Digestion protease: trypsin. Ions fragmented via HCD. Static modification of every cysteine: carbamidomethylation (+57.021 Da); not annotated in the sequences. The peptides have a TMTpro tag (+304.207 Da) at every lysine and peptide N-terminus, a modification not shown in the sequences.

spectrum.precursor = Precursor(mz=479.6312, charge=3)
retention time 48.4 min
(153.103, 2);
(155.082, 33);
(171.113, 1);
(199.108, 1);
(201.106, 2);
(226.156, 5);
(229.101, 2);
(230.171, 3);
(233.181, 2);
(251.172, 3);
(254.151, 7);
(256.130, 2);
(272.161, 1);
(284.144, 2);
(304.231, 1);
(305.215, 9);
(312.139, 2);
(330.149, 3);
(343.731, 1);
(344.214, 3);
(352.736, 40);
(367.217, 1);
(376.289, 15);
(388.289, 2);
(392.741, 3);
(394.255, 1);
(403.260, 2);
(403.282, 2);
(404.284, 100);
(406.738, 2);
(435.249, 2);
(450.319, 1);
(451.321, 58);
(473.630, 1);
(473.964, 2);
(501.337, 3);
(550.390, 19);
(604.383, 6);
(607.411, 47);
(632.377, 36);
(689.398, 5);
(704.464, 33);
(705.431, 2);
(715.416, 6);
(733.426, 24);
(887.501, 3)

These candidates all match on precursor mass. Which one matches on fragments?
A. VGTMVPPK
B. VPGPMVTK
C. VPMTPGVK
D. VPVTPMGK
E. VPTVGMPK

C, peptide VPMTPGVK. b and y ions matched to peaks: 2 for A, 3 for B, 11 for C, 3 for D and 3 for E.

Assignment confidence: confident, 99%
Marked peaks: int(PG) at 155.082, int(TP-CO) at 171.113, int(TP) at 199.108, int(PM-CO) at 201.106, int(PM) at 229.101, int(PGV) at 254.151, int(TPG) at 256.130, cleaved tag at 305.215, int(PMT-H2O) at 312.139, int(PMT) at 330.149, y4++ at 352.736, a1 at 376.289, y5-H2O++ at 394.255, y5++ at 403.260, b1 at 404.284, y1 at 451.321, prec-H2O+++ at 473.630, prec-H2O+++ M+1 at 473.964, b2 at 501.337, y2 at 550.390, a3 at 604.383, y3 at 607.411, b3 at 632.377, y4 at 704.464, a4 at 705.431, b4-H2O at 715.416, b4 at 733.426, b6 at 887.501